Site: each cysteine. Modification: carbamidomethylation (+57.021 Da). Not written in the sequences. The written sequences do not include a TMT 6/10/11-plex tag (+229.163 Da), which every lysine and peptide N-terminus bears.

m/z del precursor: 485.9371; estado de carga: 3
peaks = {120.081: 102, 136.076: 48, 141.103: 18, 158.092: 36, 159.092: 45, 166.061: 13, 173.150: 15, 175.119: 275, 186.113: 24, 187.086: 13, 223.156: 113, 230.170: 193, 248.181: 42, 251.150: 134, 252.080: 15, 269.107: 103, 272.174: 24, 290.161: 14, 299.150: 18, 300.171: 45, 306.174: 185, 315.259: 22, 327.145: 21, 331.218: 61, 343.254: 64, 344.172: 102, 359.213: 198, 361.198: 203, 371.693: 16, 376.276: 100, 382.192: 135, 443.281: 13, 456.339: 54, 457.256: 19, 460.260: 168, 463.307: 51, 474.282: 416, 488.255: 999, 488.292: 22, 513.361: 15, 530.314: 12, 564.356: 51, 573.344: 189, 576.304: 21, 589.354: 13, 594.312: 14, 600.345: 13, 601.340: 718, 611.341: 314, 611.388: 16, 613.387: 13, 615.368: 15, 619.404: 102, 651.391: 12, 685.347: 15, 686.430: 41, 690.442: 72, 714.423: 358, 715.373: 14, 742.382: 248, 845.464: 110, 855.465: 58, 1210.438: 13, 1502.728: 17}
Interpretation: EEILMHLWR 99%
Chemical formula: C64[13C]4H107N16[15N]O16S
Monoisotopic mass: 1454.7907 Da
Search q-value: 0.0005
Protein: Beta-Ala-His dipeptidase (CNDP1, Q96KN2)
Order taken from the database: none
Fragment ions:
y1-17 158.092
immonium W 159.092
y1 175.119
internal HL-28 223.156
tag ion 230.170
internal HL 251.150
internal MH 269.107
internal LW-28 272.174
internal LW 300.171
y4^2 306.174
a1 331.218
y2-17 344.172
b1 359.213
y2 361.198
y5^2 371.693
internal LMH 382.192
y3-17 457.256
a2 460.260
y3 474.282
b2 488.255
a3 573.344
y4-17 594.312
b3 601.340
y4 611.341
a4 686.430
b4 714.423
y5 742.382
b5 845.464
y6 855.465

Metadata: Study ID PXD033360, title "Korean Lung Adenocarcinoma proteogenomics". Sample species: Homo sapiens. Sample conditions: material: lung tissue; clinical group: never-smoker lung adenocarcinoma without EGFR or ALK alteration; extract: tryptic peptides, high-pH reversed-phase fraction, global proteome; fraction: 10. Cleavage enzyme: trypsin. The measurements used Q Exactive as the mass spectrometer and HCD for fragmentation.